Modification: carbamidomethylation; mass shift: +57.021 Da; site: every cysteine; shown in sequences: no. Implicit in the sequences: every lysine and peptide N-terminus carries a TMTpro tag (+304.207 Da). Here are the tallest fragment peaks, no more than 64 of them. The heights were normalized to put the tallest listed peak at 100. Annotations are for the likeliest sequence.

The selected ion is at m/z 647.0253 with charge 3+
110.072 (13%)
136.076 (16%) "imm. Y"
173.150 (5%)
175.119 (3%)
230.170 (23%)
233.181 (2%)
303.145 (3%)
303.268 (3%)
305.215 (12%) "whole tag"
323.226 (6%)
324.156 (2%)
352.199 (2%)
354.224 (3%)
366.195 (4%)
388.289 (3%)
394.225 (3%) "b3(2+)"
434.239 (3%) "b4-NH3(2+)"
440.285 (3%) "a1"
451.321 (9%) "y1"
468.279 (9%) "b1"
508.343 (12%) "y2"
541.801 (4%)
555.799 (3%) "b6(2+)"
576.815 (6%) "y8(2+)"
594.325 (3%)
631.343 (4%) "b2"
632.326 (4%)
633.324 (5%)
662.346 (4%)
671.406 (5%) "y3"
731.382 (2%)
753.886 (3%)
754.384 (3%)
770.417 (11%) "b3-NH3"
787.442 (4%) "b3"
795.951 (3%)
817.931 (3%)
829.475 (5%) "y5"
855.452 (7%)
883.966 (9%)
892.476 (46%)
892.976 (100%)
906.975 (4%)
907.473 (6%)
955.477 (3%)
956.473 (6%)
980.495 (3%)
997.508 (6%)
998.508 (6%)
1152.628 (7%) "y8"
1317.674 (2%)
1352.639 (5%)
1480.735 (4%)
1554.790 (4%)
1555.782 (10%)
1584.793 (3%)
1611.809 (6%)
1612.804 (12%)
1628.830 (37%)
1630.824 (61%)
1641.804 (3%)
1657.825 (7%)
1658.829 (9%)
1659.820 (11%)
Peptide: YYRPPEGTYGK (confidence 0.99)
Chemical formula: C78[13C]14H137N17[15N]4O24
Cleavages seen: 7 of 10
Protein match: Inositol polyphosphate 4-phosphatase type II (INPP4B, O15327)
Order taken from the database: P4-E6, G7-T8

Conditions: The specimen is from Homo sapiens. Conditions of this sample: material: cells; health: childhood B cell precursor acute lymphoblastic leukemia; extract: soluble protein after heat treatment; fraction: 56. The digest was prepared with trypsin. Instrument used: Q Exactive HF. Fragmentation used: HCD.